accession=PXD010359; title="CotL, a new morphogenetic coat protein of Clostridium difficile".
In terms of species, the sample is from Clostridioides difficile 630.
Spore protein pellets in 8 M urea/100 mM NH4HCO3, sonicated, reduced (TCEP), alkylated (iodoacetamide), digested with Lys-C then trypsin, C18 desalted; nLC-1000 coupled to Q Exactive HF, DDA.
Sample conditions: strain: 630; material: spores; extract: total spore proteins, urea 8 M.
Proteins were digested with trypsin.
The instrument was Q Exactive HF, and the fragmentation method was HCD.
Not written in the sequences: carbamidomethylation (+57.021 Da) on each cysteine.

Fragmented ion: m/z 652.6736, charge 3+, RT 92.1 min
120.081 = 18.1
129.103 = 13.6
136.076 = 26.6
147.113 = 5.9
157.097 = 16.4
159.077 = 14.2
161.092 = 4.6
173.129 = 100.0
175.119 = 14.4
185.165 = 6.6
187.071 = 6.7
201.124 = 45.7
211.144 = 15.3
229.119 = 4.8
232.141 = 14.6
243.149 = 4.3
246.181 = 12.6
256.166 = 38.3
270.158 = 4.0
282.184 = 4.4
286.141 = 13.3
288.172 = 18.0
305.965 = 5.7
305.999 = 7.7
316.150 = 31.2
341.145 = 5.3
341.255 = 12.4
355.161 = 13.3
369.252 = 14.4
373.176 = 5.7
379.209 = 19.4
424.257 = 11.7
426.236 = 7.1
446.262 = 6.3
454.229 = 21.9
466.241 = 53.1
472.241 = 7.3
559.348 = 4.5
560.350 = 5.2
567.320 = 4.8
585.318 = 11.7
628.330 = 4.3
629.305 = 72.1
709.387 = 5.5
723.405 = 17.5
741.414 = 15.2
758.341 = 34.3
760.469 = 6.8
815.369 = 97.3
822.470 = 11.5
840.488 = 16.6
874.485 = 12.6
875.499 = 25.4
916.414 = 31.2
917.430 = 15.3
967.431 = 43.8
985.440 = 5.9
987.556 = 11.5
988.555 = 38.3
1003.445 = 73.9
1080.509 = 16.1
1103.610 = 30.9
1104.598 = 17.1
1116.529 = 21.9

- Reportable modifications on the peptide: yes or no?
  Yes. To report: deamidation on N5.

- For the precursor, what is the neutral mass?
  A neutral mass of 1954.999 Da follows from (m/z − 1.00728) × 3.

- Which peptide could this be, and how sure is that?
  VGVIN[Deamidated]GLSVLSTGEYSFGR
Chance of being right: 90%
Lower-ranked matches: none in contention

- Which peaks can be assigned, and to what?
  {"y1": 175.119, "y2": 232.141, "y3": 379.209, "y4": 466.241, "y5": 629.305, "y6": 758.341, "y7": 815.369, "y8": 916.414, "y9": 1003.445, "y10": 1116.529, "b2": 157.097, "b3": 256.166, "b4": 369.252, "b8": 741.414, "b9": 840.488, "y9-H2O": 985.440, "b8-H2O": 723.405, "b9-H2O": 822.470, "a2": 129.103, "a4": 341.255, "internal TG": 159.077, "internal LS-CO": 173.129, "internal GE": 187.071, "internal LS": 201.124, "internal IN[Deamidated]": 229.119, "internal IN[Deamidated]G": 286.141, "imm. F": 120.081, "imm. Y": 136.076}

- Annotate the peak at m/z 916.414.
  m/z 916.414 represents y8, namely the last 8 residues (TGEYSFGR), charge 1+.